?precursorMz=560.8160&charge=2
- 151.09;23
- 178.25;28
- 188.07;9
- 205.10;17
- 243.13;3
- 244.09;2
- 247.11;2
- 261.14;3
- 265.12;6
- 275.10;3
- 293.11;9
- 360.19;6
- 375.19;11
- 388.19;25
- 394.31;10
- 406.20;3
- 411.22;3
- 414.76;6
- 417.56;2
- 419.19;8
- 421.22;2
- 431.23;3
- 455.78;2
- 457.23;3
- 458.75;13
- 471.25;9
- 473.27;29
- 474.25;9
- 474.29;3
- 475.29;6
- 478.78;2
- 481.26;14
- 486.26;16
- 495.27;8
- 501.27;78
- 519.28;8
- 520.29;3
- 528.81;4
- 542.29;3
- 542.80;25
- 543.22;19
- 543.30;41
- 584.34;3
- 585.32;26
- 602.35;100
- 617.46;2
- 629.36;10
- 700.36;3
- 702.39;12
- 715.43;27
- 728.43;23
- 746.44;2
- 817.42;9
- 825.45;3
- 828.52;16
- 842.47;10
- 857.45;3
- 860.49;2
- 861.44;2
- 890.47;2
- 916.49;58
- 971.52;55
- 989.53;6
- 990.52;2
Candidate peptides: {"EYLIKVNEI": "80%", "EYLLKVNEI": "20%"}
The I/L forms fit the peaks equally well.
Matched peaks (best match):
ion	m/z
y2	261.14
y3	375.19
y4	474.25
y5	602.35
y6	715.43
y7	828.52
y7++	414.76
b2	293.11
b3	406.20
b4	519.28
b6	746.44
b7	860.49
b8	989.53
b8++	495.27
y2-H2O	243.13
y4-NH3	457.23
y5-H2O	584.34
y5-NH3	585.32
b2-H2O	275.10
b3-H2O	388.19
b4-H2O	501.27
b5-H2O	629.36
b6-H2O	728.43
b7-H2O	842.47
b8-H2O	971.52
b8-H2O++	486.26
a2	265.12
internal NE	244.09
internal KVNE	471.25
Further peaks fit a co-eluting peptide: RYTPAIDVW [z=2] - y1 205.10, y3 419.19, b3 421.22, y6 700.36, b6 702.39, b7 817.42, b8 916.49

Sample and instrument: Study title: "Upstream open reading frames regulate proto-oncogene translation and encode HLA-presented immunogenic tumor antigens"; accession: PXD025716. Origin (species): Homo sapiens. Conditions of this sample: material: CD34-enriched hematopoietic progenitor cells from mobilized blood; clinical group: benign (no hematological malignancy); extract: HLA class I peptides (W6/32 immunoaffinity); method: nano-LC-MS/MS, Orbitrap Fusion Lumos, CID, positive. Was there a digestion step? No, the peptides were measured without protease treatment. Precursors were fragmented using CID.